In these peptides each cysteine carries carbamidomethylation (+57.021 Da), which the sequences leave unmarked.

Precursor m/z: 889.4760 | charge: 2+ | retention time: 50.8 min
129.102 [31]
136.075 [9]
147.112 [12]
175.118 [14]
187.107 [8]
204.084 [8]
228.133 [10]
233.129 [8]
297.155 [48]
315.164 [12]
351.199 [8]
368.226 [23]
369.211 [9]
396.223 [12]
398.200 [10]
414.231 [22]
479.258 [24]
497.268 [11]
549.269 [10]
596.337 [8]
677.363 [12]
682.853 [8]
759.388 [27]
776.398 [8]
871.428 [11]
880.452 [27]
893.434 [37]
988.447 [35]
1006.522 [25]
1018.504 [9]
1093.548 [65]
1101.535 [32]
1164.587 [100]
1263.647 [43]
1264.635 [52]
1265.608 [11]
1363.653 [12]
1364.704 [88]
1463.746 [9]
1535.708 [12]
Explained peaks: {"y1": 147.112, "y4": 549.269, "y5": 677.363, "y7": 893.434, "y8": 1006.522, "y9": 1093.548, "y10": 1164.587, "y11": 1263.647, "y12": 1364.704, "y12^2": 682.853, "b3": 228.133, "b4": 315.164, "b5": 414.231, "y1-H2O": 129.102, "b4-H2O": 297.155, "b5-H2O": 396.223, "b6-H2O": 497.268, "b7-H2O": 596.337, "prec-H2O^2": 880.452, "int. VS": 187.107}
Putative peptide: AGVSVTVASITDKECIK
P(correct): 99%
Modifications: only the fixed ones
Molecular formula: C75H132N20O27S
Calculated mass: 1776.9292 Da
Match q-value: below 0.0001
From protein: DJ-1/PfpI domain-containing protein (A0A7M7QSU8)
Taxon: Nasonia vitripennis
Residues whose order the peaks leave open: A1-V3, T11-D12, E14-I16

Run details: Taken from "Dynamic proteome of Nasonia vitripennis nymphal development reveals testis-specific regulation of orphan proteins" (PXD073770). Sample organism: Nasonia vitripennis. For digestion, trypsin was used. These spectra were measured on Q Exactive HF.